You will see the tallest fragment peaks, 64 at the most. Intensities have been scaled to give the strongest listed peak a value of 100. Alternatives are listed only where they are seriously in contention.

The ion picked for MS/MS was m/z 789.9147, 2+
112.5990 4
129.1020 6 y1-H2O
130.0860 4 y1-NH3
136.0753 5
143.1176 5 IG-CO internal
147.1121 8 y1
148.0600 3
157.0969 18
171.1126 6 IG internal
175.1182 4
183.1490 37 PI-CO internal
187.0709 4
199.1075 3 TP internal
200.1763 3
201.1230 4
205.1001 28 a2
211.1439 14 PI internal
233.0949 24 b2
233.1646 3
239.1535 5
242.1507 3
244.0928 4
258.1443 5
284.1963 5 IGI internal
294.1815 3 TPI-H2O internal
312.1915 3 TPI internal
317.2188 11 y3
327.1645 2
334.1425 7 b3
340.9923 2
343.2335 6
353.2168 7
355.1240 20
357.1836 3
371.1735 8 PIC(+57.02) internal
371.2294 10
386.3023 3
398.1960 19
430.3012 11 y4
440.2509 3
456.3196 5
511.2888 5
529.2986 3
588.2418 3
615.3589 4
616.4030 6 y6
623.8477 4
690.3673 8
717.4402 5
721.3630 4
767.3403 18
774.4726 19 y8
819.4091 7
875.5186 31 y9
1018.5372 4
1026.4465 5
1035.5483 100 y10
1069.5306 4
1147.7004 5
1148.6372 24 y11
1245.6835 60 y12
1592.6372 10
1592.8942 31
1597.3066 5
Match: TMTPIC(+57.02)TGTSVIGIK
ID confidence: confident, 99%
Other candidates: none
PTMs: carbamidomethylation on C6; Molecular formula: C67H119N17O22S2; Theoretical neutral mass: 1577.8157 Da; Mass error: -0.5 ppm; Cleavages seen: 10 of 14; Source protein: Proteasome subunit beta (G4LYE6); Protein's organism: Schistosoma mansoni; Observed mass: 1577.815 Da; Specificity: one end was not made by the enzyme

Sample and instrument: Sample from Schistosoma mansoni. Recorded for this sample: material: esophageal fragment of adult worm; time: adult, 45 days after mouse infection. Proteolysis was carried out with trypsin. The data come from Q Exactive HF.